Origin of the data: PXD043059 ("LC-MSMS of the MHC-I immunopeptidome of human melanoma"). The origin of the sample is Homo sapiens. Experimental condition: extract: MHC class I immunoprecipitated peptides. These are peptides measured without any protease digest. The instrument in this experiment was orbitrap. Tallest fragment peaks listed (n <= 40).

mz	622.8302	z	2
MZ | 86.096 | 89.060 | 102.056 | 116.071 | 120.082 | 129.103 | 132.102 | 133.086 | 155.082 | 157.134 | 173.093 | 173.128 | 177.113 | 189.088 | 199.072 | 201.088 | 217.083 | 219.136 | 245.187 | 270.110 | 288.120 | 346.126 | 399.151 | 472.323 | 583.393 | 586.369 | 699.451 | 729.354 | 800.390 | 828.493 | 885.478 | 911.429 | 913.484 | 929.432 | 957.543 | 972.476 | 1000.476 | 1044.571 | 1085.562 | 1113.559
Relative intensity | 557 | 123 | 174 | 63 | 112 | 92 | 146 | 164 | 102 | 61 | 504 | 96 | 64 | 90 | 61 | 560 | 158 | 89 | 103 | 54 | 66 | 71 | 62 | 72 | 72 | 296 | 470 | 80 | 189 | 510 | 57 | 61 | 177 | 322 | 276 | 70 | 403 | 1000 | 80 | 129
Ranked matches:
1. AESEELNRALI (almost certain)
Modified residues: none | Molecular formula: C52H89N15O20 | Calculated monoisotopic mass: 1243.6408 Da | Explained intensity: 80% | Bond coverage: 9 of 10 | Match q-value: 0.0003 | Source protein: Mediator of RNA polymerase II transcription subunit 23 (MED23, Q9ULK4) | Location: 678-688 | Organism: Homo sapiens | Stretches of unproven order: A1-E2
Fragment assignments:
- y1, 132.102
- y2, 245.187
- y4, 472.323
- y5, 586.369
- y6, 699.451
- y7, 828.493
- y8, 957.543
- y9, 1044.571
- b2, 201.088
- b3, 288.120
- b8, 929.432
- b9, 1000.476
- b10, 1113.559
- b3-H2O, 270.110
- b4-H2O, 399.151
- b8-H2O, 911.429
- a2, 173.093
- a9, 972.476
- a10, 1085.562
- ES-CO internal, 189.088
- ES-H2O internal, 199.072
- ES internal, 217.083
- ESE internal, 346.126
- immonium L/I, 86.096
- immonium E, 102.056